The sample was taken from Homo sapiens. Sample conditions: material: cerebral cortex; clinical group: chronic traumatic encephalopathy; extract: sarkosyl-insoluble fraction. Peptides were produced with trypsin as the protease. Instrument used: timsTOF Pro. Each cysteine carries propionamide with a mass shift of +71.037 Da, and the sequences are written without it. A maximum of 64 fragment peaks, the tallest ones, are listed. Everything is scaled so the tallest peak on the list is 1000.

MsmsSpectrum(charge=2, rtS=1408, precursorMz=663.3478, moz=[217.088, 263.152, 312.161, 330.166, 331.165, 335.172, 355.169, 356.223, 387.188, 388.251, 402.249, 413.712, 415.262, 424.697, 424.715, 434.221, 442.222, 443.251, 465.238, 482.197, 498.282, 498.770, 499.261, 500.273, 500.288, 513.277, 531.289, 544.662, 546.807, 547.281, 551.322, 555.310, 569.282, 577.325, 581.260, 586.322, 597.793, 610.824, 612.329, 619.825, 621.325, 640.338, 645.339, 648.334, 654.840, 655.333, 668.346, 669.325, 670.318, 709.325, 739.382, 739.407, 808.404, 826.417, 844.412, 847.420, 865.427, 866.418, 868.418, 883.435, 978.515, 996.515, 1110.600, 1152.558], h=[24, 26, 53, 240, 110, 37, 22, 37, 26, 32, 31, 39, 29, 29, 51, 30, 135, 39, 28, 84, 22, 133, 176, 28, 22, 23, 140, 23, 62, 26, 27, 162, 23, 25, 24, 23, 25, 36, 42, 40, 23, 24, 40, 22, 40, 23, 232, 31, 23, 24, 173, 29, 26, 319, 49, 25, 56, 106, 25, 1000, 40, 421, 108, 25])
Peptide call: SQ[+0.9840]LLGSAHEVQR (98%)
Modifications: deamidation on Q2
Theoretical neutral mass: 1324.6735 Da
Error: +5.7 ppm
Intensity explained: 70%
Bonds covered: 9 of 11
Observed mass: 1324.681 Da
Residues whose order the peaks leave open: V10-R12
Labelled peaks:
ion	m/z
y3	402.249
y4	531.289
y5	668.346
y6	739.382
y7	826.417
y7++	413.712
y8	883.435
y8++	442.222
y9	996.515
y9++	498.770
y10++	555.310
y11++	619.825
b3	330.166
b4	443.251
b5	500.273
y4-H2O	513.277
y7-H2O	808.404
y8-H2O	865.427
y8-NH3	866.418
y9-H2O	978.515
y11-H2O++	610.824
b3-H2O	312.161
b6-H2O	569.282
b7-H2O	640.338
prec-NH3++	654.840